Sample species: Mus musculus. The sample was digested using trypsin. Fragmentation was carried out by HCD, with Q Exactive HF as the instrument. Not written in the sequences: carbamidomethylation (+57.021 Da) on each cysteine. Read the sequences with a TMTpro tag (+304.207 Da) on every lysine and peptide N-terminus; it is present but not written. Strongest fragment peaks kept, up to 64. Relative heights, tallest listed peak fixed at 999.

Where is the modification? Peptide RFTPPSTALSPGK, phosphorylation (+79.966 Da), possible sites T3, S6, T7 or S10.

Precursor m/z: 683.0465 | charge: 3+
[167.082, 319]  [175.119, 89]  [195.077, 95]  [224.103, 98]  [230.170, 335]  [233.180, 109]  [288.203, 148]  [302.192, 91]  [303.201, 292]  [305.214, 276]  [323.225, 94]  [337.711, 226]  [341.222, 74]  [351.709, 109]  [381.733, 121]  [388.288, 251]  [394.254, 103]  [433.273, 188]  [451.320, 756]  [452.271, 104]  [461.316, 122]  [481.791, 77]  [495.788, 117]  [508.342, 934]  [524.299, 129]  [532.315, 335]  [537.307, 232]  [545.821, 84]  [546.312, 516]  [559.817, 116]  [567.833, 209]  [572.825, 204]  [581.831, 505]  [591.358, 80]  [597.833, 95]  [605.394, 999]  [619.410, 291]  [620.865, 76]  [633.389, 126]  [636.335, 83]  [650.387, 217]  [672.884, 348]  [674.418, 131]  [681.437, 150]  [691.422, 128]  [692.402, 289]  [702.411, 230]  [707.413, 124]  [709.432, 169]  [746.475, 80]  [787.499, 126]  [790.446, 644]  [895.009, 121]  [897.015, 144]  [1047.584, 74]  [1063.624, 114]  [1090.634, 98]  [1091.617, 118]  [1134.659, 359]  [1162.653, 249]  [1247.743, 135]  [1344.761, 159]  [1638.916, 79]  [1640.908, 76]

The evidence from b7++ at 546.312, b8++ at 581.831 and b8 at 1162.653 fits S10 and not T7. S10, not S6, is consistent with b7++ at 546.312, b8++ at 581.831 and b8 at 1162.653. The evidence from b7++ at 546.312, b8++ at 581.831 and b8 at 1162.653 fits S10 and not T3. Site: S10. Peptide: RFTPPSTALS[Phospho]PGK.

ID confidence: 0.99
Fragment ions:
- y3++, 303.201
- tag ion, 305.214
- y4-H3PO4++, 337.711
- y5-H3PO4++, 394.254
- y1, 451.320
- b5++, 452.271
- b1, 461.316
- b6++, 495.788
- y2, 508.342
- b7-H2O++, 537.307
- b7++, 546.312
- b8-H2O++, 572.825
- b8++, 581.831
- b2-NH3, 591.358
- y3, 605.394
- y10-H3PO4++, 620.865
- prec-H3PO4+++, 650.387
- b10-H3PO4++, 672.884
- y4-H3PO4, 674.418
- a3, 681.437
- b3-H2O, 691.422
- b3-NH3, 692.402
- b3, 709.432
- y5-H3PO4, 787.499
- a7, 1063.624
- b7, 1091.617
- a8, 1134.659
- b8, 1162.653
- b10-H3PO4, 1344.761